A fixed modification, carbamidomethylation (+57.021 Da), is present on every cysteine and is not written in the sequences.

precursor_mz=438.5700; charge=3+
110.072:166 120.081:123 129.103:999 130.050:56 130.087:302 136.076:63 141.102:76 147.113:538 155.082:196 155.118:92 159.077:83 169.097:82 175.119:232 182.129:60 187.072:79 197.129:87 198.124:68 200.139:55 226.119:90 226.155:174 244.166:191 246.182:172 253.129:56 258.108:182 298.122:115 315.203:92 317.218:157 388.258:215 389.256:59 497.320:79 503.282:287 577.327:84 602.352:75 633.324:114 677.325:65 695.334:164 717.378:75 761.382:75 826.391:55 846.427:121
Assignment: (carb)-KAPKEDVDAAVK
ID confidence: 90%
Calculated monoisotopic mass: 1312.6987 Da
Intensity explained: 56%
Cleavages seen: 8 of 11
From protein: Bifunctional glutamate/proline--tRNA ligase (EPRS1, P07814)
Residues: 771-782
Taxon: Homo sapiens
Neutral mass: 1312.688 Da
Order not fixed by the main ion series: K1-K4
Ions assigned: 129.103 -> y(1)-H2O | 130.087 -> y(1)-NH3 | 147.113 -> y(1) | 226.119 -> b(2)-NH3 | 246.182 -> y(2) | 258.108 -> internal DAA | 317.218 -> y(3) | 388.258 -> y(4) | 503.282 -> y(5) | 602.352 -> y(6) | 695.334 -> b(6)-NH3 | 717.378 -> y(7) | 846.427 -> y(8)

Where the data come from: The sample was prepared from Homo sapiens. Sample details: strain: HEK293T; material: cells; method: Q Exactive, data-dependent MS/MS. Protein digestion was performed with trypsin. The fragments were produced by HCD.